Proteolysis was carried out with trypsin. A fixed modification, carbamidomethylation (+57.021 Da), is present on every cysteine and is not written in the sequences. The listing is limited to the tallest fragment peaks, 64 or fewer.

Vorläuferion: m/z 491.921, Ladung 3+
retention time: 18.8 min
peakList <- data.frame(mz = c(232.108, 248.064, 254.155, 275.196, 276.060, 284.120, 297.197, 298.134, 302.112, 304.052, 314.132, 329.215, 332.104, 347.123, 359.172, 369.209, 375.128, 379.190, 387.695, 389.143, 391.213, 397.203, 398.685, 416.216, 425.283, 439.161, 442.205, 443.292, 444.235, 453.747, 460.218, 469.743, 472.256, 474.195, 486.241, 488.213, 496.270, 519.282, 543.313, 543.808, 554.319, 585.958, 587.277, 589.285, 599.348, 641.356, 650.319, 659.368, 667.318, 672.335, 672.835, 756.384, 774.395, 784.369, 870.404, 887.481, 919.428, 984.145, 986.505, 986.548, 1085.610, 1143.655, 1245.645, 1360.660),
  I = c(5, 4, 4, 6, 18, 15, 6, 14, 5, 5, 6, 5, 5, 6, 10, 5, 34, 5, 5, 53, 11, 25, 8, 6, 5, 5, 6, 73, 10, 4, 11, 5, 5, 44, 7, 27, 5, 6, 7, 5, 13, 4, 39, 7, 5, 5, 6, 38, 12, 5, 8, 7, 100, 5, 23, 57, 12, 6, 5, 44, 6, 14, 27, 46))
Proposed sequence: IDCVVIDSEPAKK (prob. 99%)
Modified residues: only the fixed ones; Elemental formula: C63H108N16O22S; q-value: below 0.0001; Neutral mass: 1472.741 Da
Ions assigned: 774.395: y7, 443.292: y4, 887.481: y8, 389.143: b3, 1360.660: y12, 474.195: internal DCVV, 986.548: y9, 587.277: b5, 659.368: y6, 375.128: internal DCV, 1245.645: y11, 488.213: b4, 276.060: internal DC, 554.319: y5-H2O, 460.218: a4, 359.172: internal CVV, 444.235: y8++, 672.835: y12-NH3++ iso1, 543.313: y10++, 486.241: p-NH3+++, 756.384: y7-H2O, 1085.610: y10, 314.132: internal SEP, 387.695: y7++, 332.104: internal DSE, 672.335: y12-NH3++, 472.256: internal CVVI, 329.215: y3-NH3, 379.190: y7-NH3++, 425.283: y4-H2O, 641.356: y6-H2O